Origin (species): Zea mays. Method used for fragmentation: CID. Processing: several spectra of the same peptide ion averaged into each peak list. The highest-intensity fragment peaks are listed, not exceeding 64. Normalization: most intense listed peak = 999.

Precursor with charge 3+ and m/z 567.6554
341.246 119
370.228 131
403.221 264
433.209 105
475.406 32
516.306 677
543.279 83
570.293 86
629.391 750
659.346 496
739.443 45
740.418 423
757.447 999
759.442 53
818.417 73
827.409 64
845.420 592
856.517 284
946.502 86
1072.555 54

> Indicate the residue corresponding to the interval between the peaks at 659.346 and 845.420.
The step is 186.074; tryptophan (W) has residue mass 186.079 and matches it.

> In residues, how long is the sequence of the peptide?
14 residues long.

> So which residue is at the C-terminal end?
The residue is arginine (R).

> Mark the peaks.
757.447: y6; 629.391: y5; 516.306: y4; 845.420: b7; 659.346: b6; 740.418: y6-NH3; 856.517: y7; 403.221: y3; 370.228: y6-H2O 2+; 341.246: b3; 570.293: b5-H2O; 827.409: b7-H2O; 1072.555: b9; 739.443: y6-H2O

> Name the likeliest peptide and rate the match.
KLVC[Carbamidomethyl]SAWVQLIEVR
Match probability: 0.99

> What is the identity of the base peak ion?
The peak at m/z 757.447 is assigned to y6, which represents the last 6 residues (QLIEVR), charge 1+.

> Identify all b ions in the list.
b3, b6, b7 and b9.

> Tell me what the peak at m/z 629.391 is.
The peak at m/z 629.391 belongs to y5, i.e. the last 5 residues (LIEVR), charge 1+.

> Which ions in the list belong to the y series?
y3, y4, y5, y6 and y7.